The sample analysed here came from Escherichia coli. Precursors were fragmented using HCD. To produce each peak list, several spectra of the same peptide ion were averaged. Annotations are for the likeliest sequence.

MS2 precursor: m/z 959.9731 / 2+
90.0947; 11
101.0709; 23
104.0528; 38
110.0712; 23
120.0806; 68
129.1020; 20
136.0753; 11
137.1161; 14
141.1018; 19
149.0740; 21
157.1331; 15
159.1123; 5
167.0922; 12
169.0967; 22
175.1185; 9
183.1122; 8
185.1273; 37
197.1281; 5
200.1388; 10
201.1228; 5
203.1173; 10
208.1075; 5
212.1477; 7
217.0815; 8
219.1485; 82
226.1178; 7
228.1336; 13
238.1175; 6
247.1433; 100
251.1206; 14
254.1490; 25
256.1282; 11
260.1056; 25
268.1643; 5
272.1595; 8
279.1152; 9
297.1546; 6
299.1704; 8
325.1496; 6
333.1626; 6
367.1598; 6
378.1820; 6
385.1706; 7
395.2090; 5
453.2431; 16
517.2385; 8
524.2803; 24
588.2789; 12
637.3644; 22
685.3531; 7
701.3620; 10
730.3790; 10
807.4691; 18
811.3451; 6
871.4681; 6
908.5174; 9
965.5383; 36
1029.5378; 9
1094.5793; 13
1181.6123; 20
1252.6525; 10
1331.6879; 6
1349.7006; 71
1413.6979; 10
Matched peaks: 247.1433 is b2 | 219.1485 is a2 | 1349.7006 is y15-CH4SO | 120.0806 is F immonium | 104.0528 is M immonium | 185.1273 is y1 | 965.5383 is y11-CH4SO | 254.1490 is internal TGI-H2O | 524.2803 is y6-CH4SO | 101.0709 is Q immonium | 637.3644 is y7-CH4SO | 1181.6123 is y13-CH4SO | 807.4691 is y9-CH4SO | 453.2431 is y5-CH4SO | 1094.5793 is y12-CH4SO | 588.2789 is y6 | 256.1282 is internal PAS | 1413.6979 is y15 | 701.3620 is y7 | 1252.6525 is y14-CH4SO | 908.5174 is y10-CH4SO | 1029.5378 is y11 | 272.1595 is internal TGI | 299.1704 is internal IAGG | 517.2385 is y5 | 385.1706 is internal PASE | 378.1820 is b3 | 238.1175 is internal PAS-H2O | 871.4681 is y9 | 297.1546 is internal QPA | 268.1643 is y2-CH4SO
Best match: VFMQPASEGTGIIAGGAM(ox)R(+10)
Confidence: 0.99
Mods: oxidation on M18 and a heavy SILAC label on R19
Formula: C75[13C]6H133N19[15N]4O26S2
Calculated mass: 1917.9316 Da
Protein match: Small ribosomal subunit protein uS5 (rpsE, P0A7W1)
Protein positions: 94-112
Taxon: Escherichia coli